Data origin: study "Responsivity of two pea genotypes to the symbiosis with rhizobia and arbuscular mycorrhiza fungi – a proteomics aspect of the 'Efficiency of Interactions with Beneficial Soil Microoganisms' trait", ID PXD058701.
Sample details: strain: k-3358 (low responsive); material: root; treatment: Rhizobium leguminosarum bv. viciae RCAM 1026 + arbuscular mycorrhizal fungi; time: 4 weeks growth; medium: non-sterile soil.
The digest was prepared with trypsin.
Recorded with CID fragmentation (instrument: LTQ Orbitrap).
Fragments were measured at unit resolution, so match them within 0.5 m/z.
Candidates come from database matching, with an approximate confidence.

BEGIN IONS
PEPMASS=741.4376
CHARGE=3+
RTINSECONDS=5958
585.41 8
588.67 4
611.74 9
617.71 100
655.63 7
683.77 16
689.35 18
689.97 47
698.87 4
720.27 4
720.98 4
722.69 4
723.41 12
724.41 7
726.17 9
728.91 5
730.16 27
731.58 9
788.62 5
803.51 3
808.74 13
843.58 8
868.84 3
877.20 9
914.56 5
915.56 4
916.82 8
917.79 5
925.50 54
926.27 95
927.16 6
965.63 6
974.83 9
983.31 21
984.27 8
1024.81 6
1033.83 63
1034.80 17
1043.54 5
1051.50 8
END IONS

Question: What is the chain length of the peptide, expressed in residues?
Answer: 20 residues in total.

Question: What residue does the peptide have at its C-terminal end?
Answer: Lysine, written K.

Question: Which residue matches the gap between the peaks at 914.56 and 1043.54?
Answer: A difference of 128.98 is observed; it matches glutamate (E), residue mass 129.04.

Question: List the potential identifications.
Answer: GVTDPHFVVVKEALLQTIKK
How sure: very strong, 99%

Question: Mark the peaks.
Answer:
mz,ion
617.71,y16+++ or y5+
1033.83,y18++
925.50,y16++
983.31,y17++
808.74,y14++
974.83,b18++ or y17-NH3++
877.20,y15++
1051.50,b10+
843.58,y7+
1043.54,y9+
914.56,y8+
803.51,b15++

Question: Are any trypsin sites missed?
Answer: 2 (after K11 and K19).

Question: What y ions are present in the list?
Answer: y7, y8, y9, y14, y15, y16, y17 and y18.

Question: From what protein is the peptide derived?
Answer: Leghemoglobin Lb5-10 (O48668, Pisum sativum), residues 98 to 117 (shared; other genes: 1).

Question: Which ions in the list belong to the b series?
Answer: b10 and b15.